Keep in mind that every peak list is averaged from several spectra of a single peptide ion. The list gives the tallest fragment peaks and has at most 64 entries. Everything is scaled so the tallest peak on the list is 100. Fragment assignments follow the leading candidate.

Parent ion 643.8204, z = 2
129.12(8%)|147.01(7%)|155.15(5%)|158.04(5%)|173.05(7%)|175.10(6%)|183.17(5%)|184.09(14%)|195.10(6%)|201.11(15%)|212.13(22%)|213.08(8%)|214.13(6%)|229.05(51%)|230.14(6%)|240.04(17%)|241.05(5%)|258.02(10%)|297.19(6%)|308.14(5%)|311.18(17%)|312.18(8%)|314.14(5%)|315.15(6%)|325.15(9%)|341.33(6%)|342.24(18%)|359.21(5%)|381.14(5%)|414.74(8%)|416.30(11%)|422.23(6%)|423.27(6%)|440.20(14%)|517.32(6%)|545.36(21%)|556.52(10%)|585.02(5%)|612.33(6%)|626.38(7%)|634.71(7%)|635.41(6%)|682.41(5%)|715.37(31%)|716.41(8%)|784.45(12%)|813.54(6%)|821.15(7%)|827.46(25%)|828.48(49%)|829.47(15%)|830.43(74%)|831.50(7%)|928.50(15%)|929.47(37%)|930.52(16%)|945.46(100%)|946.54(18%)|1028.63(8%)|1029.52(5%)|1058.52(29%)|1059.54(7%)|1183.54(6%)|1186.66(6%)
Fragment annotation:
158.04: y1-17
175.10: y1
201.11: a2
212.13: b2-17
229.05: b2
314.14: a3
325.15: b3-17
342.24: b3
416.30: y3
440.20: b4-17
545.36: y4
715.37: y6
716.41: y6 isotope
830.43: y7
831.50: y7 isotope
928.50: y8-17
945.46: y8
946.54: y8 isotope
1058.52: y9
1059.54: y9 isotope
Suggested sequence: NNLDN(deam)AVEQLR (prob. 99%)
PTMs: deamidation on N5; Molecular formula: C52H87N17O21; Calculated monoisotopic mass: 1285.6262 Da; Explained intensity: 52%; Bonds covered: 7 of 10; Species: Escherichia coli

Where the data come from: In terms of species, the sample is from Escherichia coli. The spectra were recorded with HCD fragmentation. Fragment m/z values are accurate only to about 0.5.